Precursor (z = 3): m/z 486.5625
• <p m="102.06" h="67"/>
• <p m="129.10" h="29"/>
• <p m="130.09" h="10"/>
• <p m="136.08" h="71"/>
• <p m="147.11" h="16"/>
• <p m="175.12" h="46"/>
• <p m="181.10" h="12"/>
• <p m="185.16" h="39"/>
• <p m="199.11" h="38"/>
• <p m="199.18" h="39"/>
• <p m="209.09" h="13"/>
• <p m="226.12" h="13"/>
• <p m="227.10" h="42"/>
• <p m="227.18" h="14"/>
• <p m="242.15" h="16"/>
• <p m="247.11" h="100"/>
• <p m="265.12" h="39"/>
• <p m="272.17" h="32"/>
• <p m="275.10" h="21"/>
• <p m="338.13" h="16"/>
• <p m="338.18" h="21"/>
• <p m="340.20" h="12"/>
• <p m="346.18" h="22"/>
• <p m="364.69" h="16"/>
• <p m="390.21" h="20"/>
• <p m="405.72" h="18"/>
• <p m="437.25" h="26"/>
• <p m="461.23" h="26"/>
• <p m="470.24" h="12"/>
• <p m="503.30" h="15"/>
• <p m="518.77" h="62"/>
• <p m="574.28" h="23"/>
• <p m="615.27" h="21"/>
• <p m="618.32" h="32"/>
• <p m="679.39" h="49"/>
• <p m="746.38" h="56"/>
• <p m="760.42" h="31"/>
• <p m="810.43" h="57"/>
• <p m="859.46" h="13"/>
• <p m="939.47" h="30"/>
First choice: EYEPEMGK(+57.02)VYR, probability 75%
Labelled peaks:
136.08	Y immonium
102.06	a1
518.77	y8 2+
810.43	y6
679.39	y5
175.12	y1
227.10	internal EP
265.12	a2
199.11	internal EP-CO
939.47	y7
437.25	y3
461.23	y7-H2O 2+
574.28	y9-H2O 2+
346.18	y8 3+
275.10	b2-H2O
338.18	y2
405.72	y6 2+
209.09	internal EP-H2O
340.20	y5 2+
470.24	y7 2+

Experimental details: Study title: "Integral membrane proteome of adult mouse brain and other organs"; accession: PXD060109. Organism(s): Mus musculus. Experimental condition: genotype: wild type; material: skeletal muscle; extract: integral membrane fraction (carbonate-extracted); time: adult. The digesting enzyme was trypsin.